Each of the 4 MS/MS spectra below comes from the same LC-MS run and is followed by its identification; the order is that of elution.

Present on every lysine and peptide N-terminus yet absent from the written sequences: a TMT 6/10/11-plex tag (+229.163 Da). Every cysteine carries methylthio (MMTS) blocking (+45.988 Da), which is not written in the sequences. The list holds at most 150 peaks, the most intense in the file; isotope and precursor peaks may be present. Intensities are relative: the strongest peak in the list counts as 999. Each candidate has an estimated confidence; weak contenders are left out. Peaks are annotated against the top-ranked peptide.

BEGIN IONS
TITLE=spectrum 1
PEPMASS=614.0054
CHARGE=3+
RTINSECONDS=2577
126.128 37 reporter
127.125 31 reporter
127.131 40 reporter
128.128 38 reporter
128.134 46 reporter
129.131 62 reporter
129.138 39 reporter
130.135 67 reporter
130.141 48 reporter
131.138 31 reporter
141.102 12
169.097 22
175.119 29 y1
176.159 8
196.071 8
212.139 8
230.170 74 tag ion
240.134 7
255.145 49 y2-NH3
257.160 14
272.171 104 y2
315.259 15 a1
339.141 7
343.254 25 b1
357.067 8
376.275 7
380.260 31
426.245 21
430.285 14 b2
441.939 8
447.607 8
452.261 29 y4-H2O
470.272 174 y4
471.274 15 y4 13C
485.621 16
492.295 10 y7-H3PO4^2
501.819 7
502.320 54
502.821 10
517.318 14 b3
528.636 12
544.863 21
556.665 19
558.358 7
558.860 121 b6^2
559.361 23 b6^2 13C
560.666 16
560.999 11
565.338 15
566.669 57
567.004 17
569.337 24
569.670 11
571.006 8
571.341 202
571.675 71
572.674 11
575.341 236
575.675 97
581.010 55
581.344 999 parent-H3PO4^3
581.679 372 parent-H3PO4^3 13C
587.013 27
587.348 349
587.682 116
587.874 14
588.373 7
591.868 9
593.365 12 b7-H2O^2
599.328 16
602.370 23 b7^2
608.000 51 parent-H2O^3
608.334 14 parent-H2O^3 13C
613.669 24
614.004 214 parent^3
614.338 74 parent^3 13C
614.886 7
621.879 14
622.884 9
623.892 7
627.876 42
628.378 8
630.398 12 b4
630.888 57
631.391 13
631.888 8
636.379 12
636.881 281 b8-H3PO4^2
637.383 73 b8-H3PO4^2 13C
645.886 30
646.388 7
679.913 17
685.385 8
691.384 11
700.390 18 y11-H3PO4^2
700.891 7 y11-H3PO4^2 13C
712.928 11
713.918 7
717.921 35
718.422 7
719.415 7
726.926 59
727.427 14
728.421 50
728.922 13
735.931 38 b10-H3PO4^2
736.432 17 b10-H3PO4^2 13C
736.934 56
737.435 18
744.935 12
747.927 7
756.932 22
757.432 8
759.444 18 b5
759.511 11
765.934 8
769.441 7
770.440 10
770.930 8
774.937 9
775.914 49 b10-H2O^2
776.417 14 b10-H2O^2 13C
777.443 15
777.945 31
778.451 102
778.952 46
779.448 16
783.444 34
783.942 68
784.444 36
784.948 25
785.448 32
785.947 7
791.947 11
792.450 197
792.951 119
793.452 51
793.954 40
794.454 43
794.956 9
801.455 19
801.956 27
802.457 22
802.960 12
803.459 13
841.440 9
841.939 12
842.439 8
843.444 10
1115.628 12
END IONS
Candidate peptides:
#1 LSSLEKSS(ph)PTPR	fairly confident, 90%
#2 LSSLEKS(ph)SPTPR	doubtful, 10%
Modifications: phosphorylation on S8

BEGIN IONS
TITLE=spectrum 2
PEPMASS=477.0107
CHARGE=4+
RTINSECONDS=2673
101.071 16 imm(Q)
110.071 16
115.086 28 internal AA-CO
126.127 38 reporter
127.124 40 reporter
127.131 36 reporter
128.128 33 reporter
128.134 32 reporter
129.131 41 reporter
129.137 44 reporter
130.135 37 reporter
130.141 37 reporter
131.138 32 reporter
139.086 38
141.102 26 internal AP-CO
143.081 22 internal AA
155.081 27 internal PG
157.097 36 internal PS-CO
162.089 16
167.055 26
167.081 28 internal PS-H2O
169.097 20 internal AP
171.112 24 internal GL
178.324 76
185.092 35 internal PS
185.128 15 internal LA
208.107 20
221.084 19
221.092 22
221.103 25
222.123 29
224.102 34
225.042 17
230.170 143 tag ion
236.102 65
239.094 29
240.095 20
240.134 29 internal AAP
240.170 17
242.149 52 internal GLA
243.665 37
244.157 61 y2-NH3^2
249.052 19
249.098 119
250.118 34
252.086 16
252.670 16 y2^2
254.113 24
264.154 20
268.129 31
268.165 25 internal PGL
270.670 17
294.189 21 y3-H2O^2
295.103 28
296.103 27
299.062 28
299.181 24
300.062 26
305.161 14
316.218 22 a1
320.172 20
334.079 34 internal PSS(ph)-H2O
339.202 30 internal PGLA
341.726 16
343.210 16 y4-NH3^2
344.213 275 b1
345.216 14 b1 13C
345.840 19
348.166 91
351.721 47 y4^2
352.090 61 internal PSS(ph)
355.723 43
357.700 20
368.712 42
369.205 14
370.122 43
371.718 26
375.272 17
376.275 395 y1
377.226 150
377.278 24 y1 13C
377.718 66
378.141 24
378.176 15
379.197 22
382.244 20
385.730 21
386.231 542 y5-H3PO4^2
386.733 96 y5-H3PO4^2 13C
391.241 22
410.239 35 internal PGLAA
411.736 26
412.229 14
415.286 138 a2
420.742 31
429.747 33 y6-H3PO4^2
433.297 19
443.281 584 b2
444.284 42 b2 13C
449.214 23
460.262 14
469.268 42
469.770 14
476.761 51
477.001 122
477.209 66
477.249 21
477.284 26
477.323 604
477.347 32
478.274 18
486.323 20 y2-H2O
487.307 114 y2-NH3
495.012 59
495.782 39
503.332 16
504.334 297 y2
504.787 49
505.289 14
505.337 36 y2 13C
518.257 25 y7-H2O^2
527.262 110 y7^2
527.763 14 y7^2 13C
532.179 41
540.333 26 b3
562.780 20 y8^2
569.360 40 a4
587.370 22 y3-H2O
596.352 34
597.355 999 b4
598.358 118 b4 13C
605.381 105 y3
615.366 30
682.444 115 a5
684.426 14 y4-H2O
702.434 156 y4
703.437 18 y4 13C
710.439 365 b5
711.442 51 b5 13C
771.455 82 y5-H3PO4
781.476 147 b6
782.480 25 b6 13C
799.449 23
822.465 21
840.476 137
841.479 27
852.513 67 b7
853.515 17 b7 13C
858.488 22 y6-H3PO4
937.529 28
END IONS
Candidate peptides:
#1 NVPGLAAPSS(ph)PTQK	confident, 98%
Modifications: phosphorylation on S10

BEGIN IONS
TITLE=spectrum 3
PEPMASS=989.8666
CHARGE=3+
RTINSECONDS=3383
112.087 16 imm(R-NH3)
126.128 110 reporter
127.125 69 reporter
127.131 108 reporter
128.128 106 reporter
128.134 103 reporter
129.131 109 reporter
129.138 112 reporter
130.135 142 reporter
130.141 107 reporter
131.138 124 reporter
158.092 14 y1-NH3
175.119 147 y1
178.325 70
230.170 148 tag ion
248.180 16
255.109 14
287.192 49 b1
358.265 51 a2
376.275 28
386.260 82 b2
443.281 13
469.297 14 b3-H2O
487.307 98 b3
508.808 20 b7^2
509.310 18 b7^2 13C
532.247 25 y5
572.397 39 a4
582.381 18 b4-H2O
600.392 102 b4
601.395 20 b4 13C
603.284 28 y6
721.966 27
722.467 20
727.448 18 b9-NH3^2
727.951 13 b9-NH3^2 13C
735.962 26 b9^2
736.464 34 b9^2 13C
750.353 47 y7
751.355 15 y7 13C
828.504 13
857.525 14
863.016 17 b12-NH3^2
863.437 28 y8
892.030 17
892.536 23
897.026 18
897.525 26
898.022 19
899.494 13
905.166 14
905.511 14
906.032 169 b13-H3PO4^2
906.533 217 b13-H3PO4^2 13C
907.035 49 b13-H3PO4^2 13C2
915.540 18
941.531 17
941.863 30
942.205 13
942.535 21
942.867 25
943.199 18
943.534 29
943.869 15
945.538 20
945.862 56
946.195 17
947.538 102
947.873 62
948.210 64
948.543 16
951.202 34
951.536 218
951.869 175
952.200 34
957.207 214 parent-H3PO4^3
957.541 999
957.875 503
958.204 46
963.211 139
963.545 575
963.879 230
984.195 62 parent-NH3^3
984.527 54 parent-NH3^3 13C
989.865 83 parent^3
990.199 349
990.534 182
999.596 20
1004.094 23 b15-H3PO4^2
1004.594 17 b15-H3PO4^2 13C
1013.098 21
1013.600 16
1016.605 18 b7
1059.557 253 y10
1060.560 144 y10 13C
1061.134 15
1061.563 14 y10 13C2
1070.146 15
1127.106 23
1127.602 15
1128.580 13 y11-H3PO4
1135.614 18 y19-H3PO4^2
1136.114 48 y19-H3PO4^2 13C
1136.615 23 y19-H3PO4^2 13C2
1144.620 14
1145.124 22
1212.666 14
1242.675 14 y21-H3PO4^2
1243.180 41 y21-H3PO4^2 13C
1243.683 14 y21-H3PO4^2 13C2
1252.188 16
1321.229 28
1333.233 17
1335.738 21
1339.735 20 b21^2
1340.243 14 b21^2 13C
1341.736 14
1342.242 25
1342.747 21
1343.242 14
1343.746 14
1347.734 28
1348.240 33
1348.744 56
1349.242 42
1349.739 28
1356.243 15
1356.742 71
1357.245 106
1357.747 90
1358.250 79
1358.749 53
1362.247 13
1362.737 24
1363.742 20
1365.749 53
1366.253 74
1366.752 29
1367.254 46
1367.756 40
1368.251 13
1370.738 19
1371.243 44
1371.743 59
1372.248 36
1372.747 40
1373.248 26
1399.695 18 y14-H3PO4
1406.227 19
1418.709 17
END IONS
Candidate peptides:
#1 GVTIPYRPKPSSS(ph)PVIFAGGQDR	confident, 98%
Modifications: phosphorylation on S13

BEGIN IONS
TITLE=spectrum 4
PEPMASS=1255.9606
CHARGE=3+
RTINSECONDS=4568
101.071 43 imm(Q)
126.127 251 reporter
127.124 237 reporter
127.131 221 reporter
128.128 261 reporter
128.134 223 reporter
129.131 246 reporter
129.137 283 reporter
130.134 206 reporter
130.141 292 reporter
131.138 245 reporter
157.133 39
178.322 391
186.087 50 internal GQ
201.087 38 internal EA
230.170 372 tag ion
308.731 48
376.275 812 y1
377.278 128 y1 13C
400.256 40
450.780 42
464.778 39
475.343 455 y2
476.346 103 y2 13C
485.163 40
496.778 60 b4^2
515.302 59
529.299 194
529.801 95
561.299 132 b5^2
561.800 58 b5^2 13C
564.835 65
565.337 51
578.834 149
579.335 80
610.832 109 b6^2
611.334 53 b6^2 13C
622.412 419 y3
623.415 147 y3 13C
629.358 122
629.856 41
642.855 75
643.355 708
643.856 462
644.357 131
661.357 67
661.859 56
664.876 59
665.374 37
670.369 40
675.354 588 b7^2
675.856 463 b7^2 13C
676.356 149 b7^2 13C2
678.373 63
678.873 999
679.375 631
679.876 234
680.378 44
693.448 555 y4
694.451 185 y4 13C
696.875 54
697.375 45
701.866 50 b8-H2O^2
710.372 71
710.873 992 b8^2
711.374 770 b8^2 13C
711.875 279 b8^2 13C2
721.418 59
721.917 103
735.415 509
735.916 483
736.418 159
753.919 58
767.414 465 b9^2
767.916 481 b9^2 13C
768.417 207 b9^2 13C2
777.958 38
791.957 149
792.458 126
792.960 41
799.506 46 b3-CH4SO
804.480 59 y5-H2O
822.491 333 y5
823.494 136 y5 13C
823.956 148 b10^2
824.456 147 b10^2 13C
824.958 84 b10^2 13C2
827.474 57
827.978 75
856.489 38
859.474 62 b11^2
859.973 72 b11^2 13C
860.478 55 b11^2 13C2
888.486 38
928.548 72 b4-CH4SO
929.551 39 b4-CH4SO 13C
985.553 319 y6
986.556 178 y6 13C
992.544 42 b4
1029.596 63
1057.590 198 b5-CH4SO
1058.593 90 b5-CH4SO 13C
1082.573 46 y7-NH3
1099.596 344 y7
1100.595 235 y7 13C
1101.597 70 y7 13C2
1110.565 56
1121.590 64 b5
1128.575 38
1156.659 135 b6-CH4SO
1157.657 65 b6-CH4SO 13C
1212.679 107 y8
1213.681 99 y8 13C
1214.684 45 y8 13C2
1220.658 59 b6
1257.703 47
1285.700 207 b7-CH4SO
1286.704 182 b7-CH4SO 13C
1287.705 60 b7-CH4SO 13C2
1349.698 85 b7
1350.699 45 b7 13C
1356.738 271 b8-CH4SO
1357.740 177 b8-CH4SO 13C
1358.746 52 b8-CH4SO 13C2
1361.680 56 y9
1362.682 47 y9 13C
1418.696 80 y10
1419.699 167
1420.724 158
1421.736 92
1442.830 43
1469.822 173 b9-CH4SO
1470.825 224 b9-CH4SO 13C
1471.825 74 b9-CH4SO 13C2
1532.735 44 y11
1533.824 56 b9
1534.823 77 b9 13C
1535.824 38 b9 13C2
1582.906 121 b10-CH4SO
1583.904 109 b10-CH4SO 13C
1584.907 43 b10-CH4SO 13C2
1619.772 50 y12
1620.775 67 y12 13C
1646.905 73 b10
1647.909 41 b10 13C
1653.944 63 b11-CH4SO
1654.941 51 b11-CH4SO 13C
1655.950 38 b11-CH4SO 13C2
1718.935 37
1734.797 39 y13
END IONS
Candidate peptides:
#1 M(ox)KEEEVEALLAGQEDSNGCINYEAFVK	confident, 99%
Modifications: oxidation on M1

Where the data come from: The sample originates from Mus musculus. The sample: strain: C57BL/6J; material: quadriceps muscle; extract: TiO2 phosphopeptide enrichment (acetyl-lysine flow-through); sex: female; mixed groups: young, aged, aged + Corylin, pooled reference. The digesting enzyme was trypsin. Source instrument: Orbitrap Fusion Lumos.